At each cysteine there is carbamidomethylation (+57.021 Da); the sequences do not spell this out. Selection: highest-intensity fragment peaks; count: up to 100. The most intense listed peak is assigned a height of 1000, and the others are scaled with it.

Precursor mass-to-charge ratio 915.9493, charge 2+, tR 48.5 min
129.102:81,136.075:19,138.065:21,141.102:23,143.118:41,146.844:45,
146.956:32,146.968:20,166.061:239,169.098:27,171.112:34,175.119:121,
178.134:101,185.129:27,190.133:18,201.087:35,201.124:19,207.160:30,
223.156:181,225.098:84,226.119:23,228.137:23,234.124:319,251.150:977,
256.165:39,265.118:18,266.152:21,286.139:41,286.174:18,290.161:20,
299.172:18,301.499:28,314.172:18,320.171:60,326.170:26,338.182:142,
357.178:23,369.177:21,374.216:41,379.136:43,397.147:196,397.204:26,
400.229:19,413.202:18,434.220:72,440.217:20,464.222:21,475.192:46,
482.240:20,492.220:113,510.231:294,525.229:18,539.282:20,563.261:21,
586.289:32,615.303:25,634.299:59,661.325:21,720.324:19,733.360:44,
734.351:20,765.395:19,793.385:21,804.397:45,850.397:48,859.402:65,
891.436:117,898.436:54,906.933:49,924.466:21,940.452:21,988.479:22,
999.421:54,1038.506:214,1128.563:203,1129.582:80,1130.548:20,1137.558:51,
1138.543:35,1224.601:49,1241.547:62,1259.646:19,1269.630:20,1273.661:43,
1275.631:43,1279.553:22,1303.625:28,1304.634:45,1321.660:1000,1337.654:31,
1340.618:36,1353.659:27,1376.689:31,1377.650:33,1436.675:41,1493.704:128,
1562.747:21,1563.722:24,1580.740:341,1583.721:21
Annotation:
mz,ion
143.118,int. AV-CO
171.112,int. AV
175.119,y1
201.087,int. AE
223.156,a2
225.098,int. HS
251.150,b2
320.171,b3-H2O
338.182,b3
397.147,int. HSGD
434.220,y3
482.240,a5
492.220,b5-H2O
510.231,b5
563.261,y4
634.299,y5
661.325,y12^2
733.360,y6
793.385,b8
804.397,y7
850.397,y16-H2O^2
859.402,y16^2
891.436,y8
906.933,parent-H2O^2
940.452,b9
1038.506,y9
1224.601,y11
1304.634,y12-NH3
1321.660,y12
1436.675,y13
1493.704,y14
1563.722,y15-NH3
1580.740,y15
Possible identities:
* LHSGDPSVFSAVAEQMR, 0.99
Chemical formula: C78H123N23O26S
Precursor mass error: +6.0 ppm
Share of listed intensity explained: 63%
Cleavages seen: 14 of 16
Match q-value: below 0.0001
From protein: Precorrin-4 C(11)-methyltransferase (cobM, A0ABY6I4G3)
Location: 79-95
Species: Streptomyces peucetius
Order taken from the database: S7-V8, Q15-M16

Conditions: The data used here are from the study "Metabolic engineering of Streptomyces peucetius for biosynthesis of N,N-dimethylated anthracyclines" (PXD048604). The sample was taken from Streptomyces peucetius subsp. caesius. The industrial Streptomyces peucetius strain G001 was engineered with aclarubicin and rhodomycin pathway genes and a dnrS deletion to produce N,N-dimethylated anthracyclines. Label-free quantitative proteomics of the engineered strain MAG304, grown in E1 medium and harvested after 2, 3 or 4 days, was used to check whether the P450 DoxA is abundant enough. The protease here was trypsin. The fragmentation method was HCD, and the measurements were made on Q Exactive HF.